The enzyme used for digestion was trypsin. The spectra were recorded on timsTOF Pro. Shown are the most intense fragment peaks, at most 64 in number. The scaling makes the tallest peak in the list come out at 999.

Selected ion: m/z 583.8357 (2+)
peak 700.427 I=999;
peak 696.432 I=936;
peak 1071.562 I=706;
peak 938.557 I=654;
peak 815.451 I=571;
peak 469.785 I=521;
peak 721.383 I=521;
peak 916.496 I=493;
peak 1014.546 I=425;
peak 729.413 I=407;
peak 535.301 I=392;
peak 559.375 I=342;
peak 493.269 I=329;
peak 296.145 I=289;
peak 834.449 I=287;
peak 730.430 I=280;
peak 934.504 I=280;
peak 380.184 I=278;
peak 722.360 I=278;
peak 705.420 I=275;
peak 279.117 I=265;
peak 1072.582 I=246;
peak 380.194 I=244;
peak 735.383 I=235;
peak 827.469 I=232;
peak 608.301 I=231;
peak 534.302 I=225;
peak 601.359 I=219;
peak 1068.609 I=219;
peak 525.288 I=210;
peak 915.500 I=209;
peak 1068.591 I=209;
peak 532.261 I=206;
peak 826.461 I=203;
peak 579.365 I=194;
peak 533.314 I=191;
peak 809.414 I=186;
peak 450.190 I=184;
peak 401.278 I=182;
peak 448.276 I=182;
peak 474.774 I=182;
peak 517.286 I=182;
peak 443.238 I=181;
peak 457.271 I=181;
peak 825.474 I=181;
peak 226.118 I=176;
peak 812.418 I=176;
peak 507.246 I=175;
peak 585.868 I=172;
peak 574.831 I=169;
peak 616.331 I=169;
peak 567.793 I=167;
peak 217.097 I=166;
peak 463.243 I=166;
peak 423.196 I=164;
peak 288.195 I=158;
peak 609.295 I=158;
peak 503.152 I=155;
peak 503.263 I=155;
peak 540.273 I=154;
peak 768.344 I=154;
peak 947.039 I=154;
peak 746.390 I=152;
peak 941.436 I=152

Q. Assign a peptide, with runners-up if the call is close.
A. VELEHILVSK (0.99)

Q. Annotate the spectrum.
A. [(696.432, "y6"), (938.557, "y8"), (469.785, "y8^2+"), (721.383, "b6"), (559.375, "y5"), (493.269, "internal-LEHI"), (608.301, "b5"), (534.302, "y9^2+"), (825.474, "y7"), (574.831, "p-H2O^2+")]

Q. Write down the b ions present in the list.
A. b5 and b6.

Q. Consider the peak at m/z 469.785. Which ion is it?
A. The m/z 469.785 peak is y8^2+, meaning the last 8 residues (LEHILVSK), charge 2+.

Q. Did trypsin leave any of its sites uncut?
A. None present.